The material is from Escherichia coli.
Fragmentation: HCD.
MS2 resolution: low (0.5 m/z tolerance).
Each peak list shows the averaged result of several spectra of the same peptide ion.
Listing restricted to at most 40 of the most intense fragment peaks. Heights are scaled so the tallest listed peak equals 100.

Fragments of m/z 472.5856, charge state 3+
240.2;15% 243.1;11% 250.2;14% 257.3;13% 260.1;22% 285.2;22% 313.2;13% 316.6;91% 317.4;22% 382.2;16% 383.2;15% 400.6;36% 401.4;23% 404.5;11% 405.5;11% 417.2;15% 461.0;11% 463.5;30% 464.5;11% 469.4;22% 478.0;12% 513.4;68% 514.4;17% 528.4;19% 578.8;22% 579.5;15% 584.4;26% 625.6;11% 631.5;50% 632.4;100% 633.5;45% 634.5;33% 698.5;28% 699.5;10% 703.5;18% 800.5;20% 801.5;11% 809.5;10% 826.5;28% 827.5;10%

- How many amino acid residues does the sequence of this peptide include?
  The peptide is 12 residues long.

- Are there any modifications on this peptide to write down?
  No, there is none to report.

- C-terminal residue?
  R (arginine).

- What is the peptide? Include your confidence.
  MQTTQQNAPLKR [confident, 99%]

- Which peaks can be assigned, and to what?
  y4 (513.4), y6 (698.5), y7 (826.5), y5 (584.4), y2-18 (285.2), b2 (260.1), y10(2+) (578.8), y9(2+) (528.4), y4 13C (514.4), y4(2+) (257.3), y8(2+) (478.0), b2-17 (243.1), y7 13C (827.5), y6 13C (699.5), y7-17 (809.5)

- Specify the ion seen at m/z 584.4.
  m/z: 584.4 | Ion: y5 | Description: the last 5 residues (APLKR), charge 1+

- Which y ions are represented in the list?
  y4, y5, y6, y7, y8, y9 and y10.

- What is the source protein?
  Probable S-methylmethionine permease (mmuP, Q47689), residues 1 to 12.

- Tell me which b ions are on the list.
  b2.